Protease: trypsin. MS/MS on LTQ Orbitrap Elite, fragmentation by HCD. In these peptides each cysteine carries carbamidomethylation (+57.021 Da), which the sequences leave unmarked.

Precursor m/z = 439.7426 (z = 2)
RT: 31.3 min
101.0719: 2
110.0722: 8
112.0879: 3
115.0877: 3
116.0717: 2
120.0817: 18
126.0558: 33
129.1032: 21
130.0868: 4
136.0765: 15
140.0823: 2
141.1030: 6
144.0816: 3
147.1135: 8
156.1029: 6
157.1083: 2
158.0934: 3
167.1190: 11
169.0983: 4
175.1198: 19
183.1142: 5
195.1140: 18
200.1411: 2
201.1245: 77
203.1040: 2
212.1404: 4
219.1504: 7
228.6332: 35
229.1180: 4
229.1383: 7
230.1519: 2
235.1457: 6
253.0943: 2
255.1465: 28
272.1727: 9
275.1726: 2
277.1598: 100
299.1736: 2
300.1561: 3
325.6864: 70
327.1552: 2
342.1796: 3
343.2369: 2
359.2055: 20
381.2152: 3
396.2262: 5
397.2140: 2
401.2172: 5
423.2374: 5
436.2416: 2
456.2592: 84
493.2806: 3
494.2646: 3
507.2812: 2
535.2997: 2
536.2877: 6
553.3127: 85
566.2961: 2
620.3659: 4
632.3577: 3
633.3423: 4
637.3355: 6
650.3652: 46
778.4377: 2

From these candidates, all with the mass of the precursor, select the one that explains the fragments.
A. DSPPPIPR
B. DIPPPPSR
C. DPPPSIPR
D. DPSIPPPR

It is B, DIPPPPSR.

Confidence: 98%
Annotation: 112.0879 (immonium R-NH3), 157.1083 (y1-H2O), 158.0934 (y1-NH3), 167.1190 (int. PP-CO), 175.1198 (y1), 195.1140 (int. PP), 201.1245 (a2), 228.6332 (y4^2), 229.1180 (b2), 277.1598 (y5^2), 325.6864 (y6^2), 342.1796 (y3-NH3), 359.2055 (y3), 456.2592 (y4), 535.2997 (y5-H2O), 536.2877 (y5-NH3), 553.3127 (y5), 632.3577 (y6-H2O), 633.3423 (y6-NH3), 650.3652 (y6)